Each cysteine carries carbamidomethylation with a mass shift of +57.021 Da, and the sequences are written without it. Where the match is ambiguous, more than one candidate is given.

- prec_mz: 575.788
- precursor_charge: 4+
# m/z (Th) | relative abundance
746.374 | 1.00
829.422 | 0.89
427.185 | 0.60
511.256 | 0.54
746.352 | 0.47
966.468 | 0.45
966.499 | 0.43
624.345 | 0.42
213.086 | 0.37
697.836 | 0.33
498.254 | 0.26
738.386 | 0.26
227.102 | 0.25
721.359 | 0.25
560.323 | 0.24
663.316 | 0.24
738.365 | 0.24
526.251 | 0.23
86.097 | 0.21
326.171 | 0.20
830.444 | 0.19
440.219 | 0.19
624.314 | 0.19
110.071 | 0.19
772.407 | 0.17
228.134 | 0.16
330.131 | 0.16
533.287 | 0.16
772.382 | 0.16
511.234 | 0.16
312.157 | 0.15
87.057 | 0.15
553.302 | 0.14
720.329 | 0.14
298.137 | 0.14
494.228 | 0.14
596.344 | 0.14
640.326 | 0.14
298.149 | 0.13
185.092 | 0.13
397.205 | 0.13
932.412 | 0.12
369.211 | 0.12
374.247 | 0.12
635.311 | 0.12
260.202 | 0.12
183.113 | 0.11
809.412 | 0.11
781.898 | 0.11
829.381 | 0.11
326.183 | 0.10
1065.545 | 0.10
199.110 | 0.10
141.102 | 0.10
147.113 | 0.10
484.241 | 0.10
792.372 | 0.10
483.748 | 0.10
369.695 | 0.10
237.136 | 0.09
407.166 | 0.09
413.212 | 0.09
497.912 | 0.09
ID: APEVNLNAPDVDVHGPDWNLK
Confidence: 98%
Modifications: none; Calculated monoisotopic mass: 2299.1233 Da; Bonds covered: 16 of 20; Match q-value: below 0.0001; Observed mass: 2299.123 Da; Order not shown by the fragments: A1-E3, V11-D12, P16-D17
Fragment annotation: L/I immonium 86.10; N immonium 87.06; H immonium 110.07; a(2) 141.10; y(1) 147.11; internal PD-CO 185.09; internal PE-CO 199.11; internal PD 213.09; internal PE 227.10; internal NL 228.13; internal VH 237.14; y(2) 260.20; b(3) 298.14; internal PDV 312.16; internal PEV 326.17; internal DVD 330.13; y(3) 374.25; b(4) 397.21; internal PDVD 427.19; internal PEVN 440.22; y(8)++ 483.75; b(5)-NH3 494.23; y(13)+++ 497.91; b(5) 511.26; internal PDVDV 526.25; y(9)++ 533.29; internal PEVNL 553.30; y(4) 560.32; a(6) 596.34; b(6) 624.35; y(17)+++ 635.31; y(11)++ 640.33; internal PDVDVH 663.32; y(12)++ 697.84; b(7)-NH3 721.36; b(7) 738.39; y(13)++ 746.37; y(6) 772.41; y(14)++ 781.90; b(8) 809.41; y(7) 829.42; y(8) 966.47; y(9) 1065.55

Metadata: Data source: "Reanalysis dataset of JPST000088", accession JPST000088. This sample is of Homo sapiens origin. Raw data were re-searched with three search engines and a combined score under target-decoy FDR control. Runs are repeated analyses of the same fibroblast line, with no experimental groups. Digestion was done with trypsin. Acquisition instrument: TripleTOF 5600.